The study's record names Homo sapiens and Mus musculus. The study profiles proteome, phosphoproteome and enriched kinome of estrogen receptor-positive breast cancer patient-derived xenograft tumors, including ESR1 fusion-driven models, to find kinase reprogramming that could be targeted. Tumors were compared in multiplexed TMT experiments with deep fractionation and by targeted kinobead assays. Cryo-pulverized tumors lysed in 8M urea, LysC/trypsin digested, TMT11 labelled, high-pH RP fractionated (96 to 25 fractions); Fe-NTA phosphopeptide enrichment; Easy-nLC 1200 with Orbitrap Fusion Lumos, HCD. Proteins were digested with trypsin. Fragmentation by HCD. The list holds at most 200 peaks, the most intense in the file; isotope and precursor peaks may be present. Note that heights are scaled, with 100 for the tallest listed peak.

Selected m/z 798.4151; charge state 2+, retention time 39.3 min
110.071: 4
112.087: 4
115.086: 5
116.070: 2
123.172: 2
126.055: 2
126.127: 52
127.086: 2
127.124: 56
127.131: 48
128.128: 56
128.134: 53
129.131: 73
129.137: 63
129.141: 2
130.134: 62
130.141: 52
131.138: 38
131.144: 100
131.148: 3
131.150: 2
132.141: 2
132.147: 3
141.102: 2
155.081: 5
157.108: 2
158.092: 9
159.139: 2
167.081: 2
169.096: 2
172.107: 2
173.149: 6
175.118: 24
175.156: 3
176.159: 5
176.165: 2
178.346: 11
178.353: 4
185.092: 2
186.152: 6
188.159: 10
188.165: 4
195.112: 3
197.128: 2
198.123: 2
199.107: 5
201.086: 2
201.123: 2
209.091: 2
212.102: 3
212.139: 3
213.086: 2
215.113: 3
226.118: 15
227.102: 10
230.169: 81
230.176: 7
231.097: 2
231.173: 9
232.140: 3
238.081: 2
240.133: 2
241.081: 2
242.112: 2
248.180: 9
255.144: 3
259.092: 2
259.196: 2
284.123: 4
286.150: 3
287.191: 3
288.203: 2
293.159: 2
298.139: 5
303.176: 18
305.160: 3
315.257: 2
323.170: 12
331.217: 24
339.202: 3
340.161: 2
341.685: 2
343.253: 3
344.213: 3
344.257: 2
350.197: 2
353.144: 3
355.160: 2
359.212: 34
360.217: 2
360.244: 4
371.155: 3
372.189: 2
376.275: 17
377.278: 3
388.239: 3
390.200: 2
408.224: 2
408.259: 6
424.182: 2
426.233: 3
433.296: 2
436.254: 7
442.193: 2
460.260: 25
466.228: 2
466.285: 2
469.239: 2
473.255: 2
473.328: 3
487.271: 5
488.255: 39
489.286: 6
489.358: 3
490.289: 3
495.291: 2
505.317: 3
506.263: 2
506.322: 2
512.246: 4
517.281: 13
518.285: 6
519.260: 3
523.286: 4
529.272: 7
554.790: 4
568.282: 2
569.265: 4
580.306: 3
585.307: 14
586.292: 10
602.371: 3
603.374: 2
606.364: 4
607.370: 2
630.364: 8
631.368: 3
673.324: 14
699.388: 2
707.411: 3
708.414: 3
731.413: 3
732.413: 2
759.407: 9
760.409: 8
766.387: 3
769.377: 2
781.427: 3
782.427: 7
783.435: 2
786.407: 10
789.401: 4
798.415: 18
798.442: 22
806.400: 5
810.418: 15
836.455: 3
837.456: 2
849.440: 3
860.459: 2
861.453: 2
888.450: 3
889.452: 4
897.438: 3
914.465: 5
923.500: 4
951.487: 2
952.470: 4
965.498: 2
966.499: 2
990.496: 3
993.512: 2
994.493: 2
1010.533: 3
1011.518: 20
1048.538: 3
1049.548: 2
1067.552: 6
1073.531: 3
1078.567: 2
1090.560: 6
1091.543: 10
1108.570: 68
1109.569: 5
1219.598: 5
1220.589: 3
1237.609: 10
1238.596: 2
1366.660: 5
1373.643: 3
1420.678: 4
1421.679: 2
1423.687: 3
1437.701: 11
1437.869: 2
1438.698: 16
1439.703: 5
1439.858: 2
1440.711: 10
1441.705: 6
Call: [+229.1629]-EEPPQLSGPEAGR - firm
Theoretical neutral mass: 1594.8154 Da; Precursor mass error: +0.2 ppm; Backbone bonds with an ion: 11 of 12; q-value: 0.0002; Organism: Mus musculus
Peak identities:
  112.09 immonium R-NH3
  126.13 tag reporter
  127.09 int GP-CO
  127.12 tag reporter
  127.13 tag reporter
  128.13 tag reporter
  128.13 tag reporter
  129.13 tag reporter
  129.14 tag reporter
  129.14 tag reporter
  130.13 tag reporter
  130.14 tag reporter
  131.14 tag reporter
  131.14 tag reporter
  131.15 tag reporter
  131.15 tag reporter
  155.08 int GP
  157.11 y1-H2O
  158.09 y1-NH3
  175.12 y1
  195.11 int PP
  198.12 int PQ-CO
  199.11 int EP-CO
  201.09 int EA
  201.12 int LS
  209.09 int EP-H2O
  215.11 y2-NH3
  226.12 int PQ
  227.10 int EP
  230.17 intact tag
  231.17 intact tag M+1
  232.14 y2
  242.11 int SGP
  284.12 int GPE
  286.15 y3-NH3
  298.14 int PEA
  303.18 y3
  323.17 int PPQ
  331.22 a1
  339.20 int PQL
  355.16 int GPEA
  359.21 b1
  360.22 b1 M+1
  371.16 int SGPE
  426.23 int PQLS
  436.25 int PPQL
  460.26 a2
  488.26 b2
  506.26 y10^2+
  512.25 y5-NH3
  523.29 int PPQLS
  529.27 y5
  554.79 y11^2+
  568.28 y6-H2O
  569.27 y6-NH3
  580.31 int PPQLSG
  585.31 b3
  586.29 y6
  673.32 y7
  769.38 y8-NH3
  782.43 a5
  783.44 a5 M+1
  786.41 y8
  789.40 p-H2O^2+
  798.42 p^2+
  810.42 b5
  897.44 y9-NH3
  914.47 y9
  923.50 b6
  993.51 b7-NH3
  994.49 y10-NH3
  1010.53 b7
  1011.52 y10
  1067.55 b8
  1090.56 y11-H2O
  1091.54 y11-NH3
  1108.57 y11
  1109.57 y11 M+1
  1219.60 y12-H2O
  1237.61 y12
Probable co-eluting peptide: [+229.1629]-GTELEETTEK[+229.1629] [z=2] - y1 376.28, b2 388.24, y2 505.32, b3 517.28, y3 606.36, b4 630.36, y4 707.41, b5 759.41, y5 836.46, b6 888.45, y6 965.50